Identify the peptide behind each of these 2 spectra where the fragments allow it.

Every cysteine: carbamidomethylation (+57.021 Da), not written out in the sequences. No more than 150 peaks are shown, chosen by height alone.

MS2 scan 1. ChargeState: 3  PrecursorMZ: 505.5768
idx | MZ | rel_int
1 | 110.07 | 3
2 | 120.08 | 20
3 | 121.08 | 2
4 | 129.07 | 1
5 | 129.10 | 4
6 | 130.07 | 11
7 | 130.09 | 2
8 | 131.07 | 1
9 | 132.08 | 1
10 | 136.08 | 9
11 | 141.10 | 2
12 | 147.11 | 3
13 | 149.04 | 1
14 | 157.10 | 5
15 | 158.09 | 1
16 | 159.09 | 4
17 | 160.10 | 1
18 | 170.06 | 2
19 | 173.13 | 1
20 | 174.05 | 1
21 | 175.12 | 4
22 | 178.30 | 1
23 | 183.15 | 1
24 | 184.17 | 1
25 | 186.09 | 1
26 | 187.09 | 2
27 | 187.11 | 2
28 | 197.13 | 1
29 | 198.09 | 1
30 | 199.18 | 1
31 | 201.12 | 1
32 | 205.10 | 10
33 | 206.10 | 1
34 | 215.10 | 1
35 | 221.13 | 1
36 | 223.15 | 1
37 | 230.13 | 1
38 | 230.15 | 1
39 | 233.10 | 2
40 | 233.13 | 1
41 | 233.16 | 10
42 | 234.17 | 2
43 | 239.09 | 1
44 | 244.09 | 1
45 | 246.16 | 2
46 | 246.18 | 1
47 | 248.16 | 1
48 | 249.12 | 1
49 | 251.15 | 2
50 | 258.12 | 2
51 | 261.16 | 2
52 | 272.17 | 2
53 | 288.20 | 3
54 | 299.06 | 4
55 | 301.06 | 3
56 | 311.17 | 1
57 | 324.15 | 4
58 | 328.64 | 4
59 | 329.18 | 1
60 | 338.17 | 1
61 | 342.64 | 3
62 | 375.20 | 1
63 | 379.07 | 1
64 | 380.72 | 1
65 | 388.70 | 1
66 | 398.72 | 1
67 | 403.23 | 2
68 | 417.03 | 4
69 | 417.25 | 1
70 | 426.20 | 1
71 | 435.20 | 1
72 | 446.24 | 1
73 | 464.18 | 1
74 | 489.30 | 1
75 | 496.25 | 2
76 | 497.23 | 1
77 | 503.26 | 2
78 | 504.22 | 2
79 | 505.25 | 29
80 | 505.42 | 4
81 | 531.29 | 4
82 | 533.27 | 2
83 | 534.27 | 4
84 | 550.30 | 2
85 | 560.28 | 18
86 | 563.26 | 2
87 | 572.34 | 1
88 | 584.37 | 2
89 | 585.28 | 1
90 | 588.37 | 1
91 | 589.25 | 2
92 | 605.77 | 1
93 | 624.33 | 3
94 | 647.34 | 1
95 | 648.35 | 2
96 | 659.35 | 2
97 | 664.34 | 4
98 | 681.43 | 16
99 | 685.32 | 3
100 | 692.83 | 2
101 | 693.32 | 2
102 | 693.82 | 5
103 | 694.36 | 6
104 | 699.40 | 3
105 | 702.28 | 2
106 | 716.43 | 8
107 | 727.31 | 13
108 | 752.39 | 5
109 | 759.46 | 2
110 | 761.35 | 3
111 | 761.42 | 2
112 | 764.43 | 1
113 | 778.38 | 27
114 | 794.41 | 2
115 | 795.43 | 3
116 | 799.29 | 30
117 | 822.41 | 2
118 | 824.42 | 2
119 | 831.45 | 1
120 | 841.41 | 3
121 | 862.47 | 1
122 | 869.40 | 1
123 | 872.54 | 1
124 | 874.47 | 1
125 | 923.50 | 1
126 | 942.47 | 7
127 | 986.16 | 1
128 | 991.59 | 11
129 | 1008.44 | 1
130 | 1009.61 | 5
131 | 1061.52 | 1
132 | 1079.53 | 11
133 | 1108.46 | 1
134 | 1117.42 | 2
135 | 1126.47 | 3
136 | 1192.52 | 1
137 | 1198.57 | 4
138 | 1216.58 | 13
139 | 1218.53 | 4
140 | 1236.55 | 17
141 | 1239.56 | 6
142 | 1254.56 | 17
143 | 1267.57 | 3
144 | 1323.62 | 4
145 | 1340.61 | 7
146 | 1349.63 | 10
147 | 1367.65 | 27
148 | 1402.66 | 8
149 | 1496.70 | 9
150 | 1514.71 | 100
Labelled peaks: nothing assigned
Best match: unidentified

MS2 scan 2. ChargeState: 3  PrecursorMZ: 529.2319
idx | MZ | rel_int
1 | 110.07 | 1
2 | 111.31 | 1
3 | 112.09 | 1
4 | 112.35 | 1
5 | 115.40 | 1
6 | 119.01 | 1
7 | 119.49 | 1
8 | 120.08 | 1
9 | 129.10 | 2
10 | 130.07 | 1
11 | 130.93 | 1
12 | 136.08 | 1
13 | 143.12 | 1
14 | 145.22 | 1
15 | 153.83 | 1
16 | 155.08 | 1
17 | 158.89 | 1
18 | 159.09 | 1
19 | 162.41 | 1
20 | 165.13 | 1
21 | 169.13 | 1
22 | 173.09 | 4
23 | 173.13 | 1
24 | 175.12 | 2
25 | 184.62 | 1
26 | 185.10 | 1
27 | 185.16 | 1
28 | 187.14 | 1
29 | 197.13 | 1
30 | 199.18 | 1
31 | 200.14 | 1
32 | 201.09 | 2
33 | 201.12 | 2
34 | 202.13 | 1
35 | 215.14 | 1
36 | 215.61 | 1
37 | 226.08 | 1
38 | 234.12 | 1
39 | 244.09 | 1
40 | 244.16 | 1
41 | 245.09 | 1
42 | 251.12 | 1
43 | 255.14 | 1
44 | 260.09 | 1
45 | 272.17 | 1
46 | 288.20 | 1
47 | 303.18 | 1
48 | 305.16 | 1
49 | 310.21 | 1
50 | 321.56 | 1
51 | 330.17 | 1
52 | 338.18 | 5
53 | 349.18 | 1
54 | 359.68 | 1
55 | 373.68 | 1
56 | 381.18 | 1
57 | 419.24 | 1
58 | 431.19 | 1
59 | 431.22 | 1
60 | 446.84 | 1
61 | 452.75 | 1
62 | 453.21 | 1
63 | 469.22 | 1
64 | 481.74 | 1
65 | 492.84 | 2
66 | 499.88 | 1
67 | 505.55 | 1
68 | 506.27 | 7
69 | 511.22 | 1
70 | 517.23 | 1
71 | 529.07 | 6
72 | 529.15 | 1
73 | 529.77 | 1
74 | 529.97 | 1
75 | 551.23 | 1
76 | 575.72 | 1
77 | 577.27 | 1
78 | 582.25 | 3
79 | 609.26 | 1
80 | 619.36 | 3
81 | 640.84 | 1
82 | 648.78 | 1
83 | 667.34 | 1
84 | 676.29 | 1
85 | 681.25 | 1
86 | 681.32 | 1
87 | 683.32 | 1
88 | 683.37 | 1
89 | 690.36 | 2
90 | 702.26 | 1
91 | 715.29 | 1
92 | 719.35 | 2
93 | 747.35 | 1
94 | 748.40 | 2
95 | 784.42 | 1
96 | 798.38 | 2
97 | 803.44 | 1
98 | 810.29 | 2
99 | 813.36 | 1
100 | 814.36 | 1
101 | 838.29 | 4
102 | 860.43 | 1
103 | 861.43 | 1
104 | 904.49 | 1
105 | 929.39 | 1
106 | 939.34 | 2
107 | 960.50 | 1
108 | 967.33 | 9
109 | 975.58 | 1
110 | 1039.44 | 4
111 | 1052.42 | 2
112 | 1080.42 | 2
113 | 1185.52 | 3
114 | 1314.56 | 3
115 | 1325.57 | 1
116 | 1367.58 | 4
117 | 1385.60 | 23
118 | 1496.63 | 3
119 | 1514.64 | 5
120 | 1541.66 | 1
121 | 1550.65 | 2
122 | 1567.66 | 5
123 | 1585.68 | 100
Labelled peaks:
y1 +R: 175.12
y2 +P: 272.17
y3 +F: 419.24
y4 +S: 506.27
y5 +L: 619.36
y6 +E: 748.40
y10: 1185.52
y11 +E: 1314.56
y12 +A: 1385.60
y13 +E: 1514.64
y13+++: 505.55
b2 +AE: 201.09
b8: 838.29
b9 +E: 967.33
b10 +L: 1080.42
y2-NH3: 255.14
y11-H2O++: 648.78
y12-H2O: 1367.58
y13-H2O: 1496.63
b6-H2O: 582.25
a2: 173.09
a8: 810.29
a9: 939.34
a10: 1052.42
p: 1585.68
int. ELS: 330.17
imm. R-NH3: 112.09
imm. F: 120.08
Best match: AEAEAQAEELSFPR with a calcium ion in place of two protons (+37.947 Da); the site is not settled
ID confidence: strong, 90%

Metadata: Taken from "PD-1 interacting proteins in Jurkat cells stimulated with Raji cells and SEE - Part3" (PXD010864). Sampled organism(s): Homo sapiens. Affinity purification-mass spectrometry of Twin-Strep-tagged PD-1 expressed in Jurkat T cells to define the PD-1 interactome after contact with Raji B cells, with or without PD-L1 and the superantigen SEE. Cells were lysed before or 2 and 5 min after contact, with untagged PD-1 Jurkat cells as specificity controls, in three biological replicates. The runs here are peak lists from data-dependent runs used for spectral library building. Proteins were digested with trypsin. Which instrument? Orbitrap Fusion Lumos. The software merged each recognised isotope cluster into one peak at charge 1.